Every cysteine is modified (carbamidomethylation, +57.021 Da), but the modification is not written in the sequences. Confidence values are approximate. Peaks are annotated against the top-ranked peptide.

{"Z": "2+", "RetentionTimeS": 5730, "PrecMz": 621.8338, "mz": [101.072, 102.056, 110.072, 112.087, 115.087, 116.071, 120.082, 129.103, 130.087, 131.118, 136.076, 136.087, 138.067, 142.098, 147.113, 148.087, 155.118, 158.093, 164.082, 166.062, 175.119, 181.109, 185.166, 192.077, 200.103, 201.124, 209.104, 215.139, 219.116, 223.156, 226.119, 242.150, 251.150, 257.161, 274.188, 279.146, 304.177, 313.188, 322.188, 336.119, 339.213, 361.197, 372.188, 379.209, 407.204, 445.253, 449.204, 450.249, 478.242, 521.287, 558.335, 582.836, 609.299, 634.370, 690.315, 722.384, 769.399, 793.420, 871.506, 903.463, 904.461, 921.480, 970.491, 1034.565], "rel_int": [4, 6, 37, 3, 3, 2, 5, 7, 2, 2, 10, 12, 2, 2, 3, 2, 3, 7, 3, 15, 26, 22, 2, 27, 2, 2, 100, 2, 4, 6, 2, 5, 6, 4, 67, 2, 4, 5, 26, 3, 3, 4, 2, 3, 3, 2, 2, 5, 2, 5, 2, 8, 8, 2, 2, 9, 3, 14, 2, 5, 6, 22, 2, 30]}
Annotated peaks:
m/z 101.072: immonium Q
m/z 110.072: immonium H
m/z 112.087: immonium R-NH3
m/z 136.076: immonium Y
m/z 158.093: y1-NH3
m/z 175.119: y1
m/z 181.109: a2
m/z 200.103: int(QA)
m/z 209.104: b2
m/z 223.156: int(HL-CO)
m/z 242.150: int(LQ)
m/z 251.150: int(HL)
m/z 257.161: y2-NH3
m/z 274.188: y2
m/z 304.177: b3-H2O
m/z 313.188: int(LQA)
m/z 322.188: b3
m/z 336.119: int(GYD)
m/z 372.188: y3-NH3
m/z 379.209: int(HLQ)
m/z 449.204: int(LGYD)
m/z 450.249: b4
m/z 521.287: b5
m/z 609.299: y5
m/z 634.370: b6
m/z 722.384: y6
m/z 793.420: y7
m/z 903.463: y8-H2O
m/z 904.461: y8-NH3
m/z 921.480: y8
m/z 1034.565: y9
Call: AHLQALGYDVR
How sure: very strong
Competing matches: none close
Modifications: none
Formula: C55H87N17O16
Theoretical neutral mass: 1241.6517 Da
Precursor error: +1.1 ppm
Protein match: Phospholipase/carboxylesterase (L490_4182, A0ABR4RIF5)
Protein positions: 187-197
Taxon: Bordetella bronchiseptica
Observed mass: 1241.653 Da
Order taken from the database: A1-H2, G7-D9

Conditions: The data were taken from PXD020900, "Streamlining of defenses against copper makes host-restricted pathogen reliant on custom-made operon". Source organism: Bordetella bronchiseptica. Recorded for this sample: material: cells; medium: Stainer-Scholte medium. The protease here was trypsin. The mass spectrometer used for acquisition was Q Exactive.